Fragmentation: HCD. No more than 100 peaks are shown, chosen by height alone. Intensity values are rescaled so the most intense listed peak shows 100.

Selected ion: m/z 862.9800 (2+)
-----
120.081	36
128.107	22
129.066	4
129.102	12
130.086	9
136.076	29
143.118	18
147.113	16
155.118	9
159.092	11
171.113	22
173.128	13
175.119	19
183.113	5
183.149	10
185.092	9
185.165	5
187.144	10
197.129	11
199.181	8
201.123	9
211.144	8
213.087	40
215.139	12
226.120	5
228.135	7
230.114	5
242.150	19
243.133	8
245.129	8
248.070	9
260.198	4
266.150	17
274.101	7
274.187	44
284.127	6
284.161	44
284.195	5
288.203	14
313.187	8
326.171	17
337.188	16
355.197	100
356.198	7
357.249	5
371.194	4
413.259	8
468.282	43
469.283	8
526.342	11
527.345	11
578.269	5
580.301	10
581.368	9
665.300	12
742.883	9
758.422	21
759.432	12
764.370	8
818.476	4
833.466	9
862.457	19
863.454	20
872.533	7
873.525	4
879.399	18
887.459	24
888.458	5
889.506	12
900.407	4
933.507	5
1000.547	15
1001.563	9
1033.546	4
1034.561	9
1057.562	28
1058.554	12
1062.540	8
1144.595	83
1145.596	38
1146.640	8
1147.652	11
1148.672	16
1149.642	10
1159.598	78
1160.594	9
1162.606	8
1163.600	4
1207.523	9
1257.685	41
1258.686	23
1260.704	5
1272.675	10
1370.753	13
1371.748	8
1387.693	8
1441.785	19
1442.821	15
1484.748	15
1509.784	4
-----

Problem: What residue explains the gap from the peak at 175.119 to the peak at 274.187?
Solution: The two peaks differ by 99.068; this matches valine (V), residue mass 99.068.

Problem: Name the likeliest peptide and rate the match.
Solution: [+42.0106]-IQALISGIEAQLGDVR 0.99

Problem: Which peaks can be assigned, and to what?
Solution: {"128.107": "a1", "175.119": "y1", "266.150": "b2-18", "274.187": "y2", "284.161": "b2", "313.187": "int QAL", "337.188": "b3-18", "355.197": "b3", "356.198": "b3 iso1", "371.194": "int GIEA", "468.282": "b4", "469.283": "b4 iso1", "581.368": "b5", "758.422": "y7", "759.432": "y7 iso1", "887.459": "y8", "888.458": "y8 iso1", "1000.547": "y9", "1057.562": "y10", "1144.595": "y11", "1145.596": "y11 iso1", "1257.685": "y12", "1258.686": "y12 iso1", "1370.753": "y13", "1371.748": "y13 iso1", "1441.785": "y14"}

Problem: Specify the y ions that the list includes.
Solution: y1, y2, y7, y8, y9, y10, y11, y12, y13 and y14.